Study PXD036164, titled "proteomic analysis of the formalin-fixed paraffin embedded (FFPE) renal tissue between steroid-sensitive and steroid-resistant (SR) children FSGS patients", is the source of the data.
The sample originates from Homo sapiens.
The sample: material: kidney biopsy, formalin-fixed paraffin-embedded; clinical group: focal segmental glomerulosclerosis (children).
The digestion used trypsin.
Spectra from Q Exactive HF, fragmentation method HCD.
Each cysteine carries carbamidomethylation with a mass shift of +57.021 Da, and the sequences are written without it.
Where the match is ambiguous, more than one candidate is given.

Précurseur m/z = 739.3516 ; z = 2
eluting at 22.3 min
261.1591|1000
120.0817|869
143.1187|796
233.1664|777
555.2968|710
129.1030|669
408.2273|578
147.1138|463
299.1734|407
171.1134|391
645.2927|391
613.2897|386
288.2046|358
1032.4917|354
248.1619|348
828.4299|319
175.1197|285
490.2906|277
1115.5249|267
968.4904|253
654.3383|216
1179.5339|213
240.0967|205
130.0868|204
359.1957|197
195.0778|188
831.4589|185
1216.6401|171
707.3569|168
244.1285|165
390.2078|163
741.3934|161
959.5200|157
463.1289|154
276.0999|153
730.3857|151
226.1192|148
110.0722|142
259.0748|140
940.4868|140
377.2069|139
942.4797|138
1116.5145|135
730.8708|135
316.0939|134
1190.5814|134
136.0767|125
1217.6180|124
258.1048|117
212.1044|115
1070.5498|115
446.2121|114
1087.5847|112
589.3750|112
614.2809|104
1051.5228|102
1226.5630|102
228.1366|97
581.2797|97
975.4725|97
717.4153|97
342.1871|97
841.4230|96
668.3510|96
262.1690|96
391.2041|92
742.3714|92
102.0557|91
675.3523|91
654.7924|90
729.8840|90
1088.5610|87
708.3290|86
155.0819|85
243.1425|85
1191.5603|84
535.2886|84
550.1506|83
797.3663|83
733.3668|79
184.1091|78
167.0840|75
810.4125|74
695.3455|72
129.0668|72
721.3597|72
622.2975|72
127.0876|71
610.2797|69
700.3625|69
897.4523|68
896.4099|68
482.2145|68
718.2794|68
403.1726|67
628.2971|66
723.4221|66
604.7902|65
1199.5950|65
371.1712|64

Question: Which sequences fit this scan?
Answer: AVQM(ox)GM(ox)SSVFFNK (99%)

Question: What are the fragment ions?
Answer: {"imm. F": 120.0817, "y1-18": 129.1030, "y1-17": 130.0868, "a2": 143.1187, "y1": 147.1138, "b2": 171.1134, "y2-17": 244.1285, "y2": 261.1591, "b3": 299.1734, "y3-17": 391.2041, "y3": 408.2273, "b4": 446.2121, "y4": 555.2968, "y11-18(2+)": 645.2927, "y6": 741.3934, "y7-18": 810.4125, "y7": 828.4299, "y9-64": 968.4904, "y8": 975.4725, "y9": 1032.4917, "y10-64": 1115.5249, "y10": 1179.5339}
Likely interfering peptide: FLEQQNQVLETK/2 at m/z 738.89, with y2 248.1619, y3 377.2069, b3 390.2078, y4 490.2906, y6 717.4153, y7 831.4589, y8 959.5200, y9 1087.5847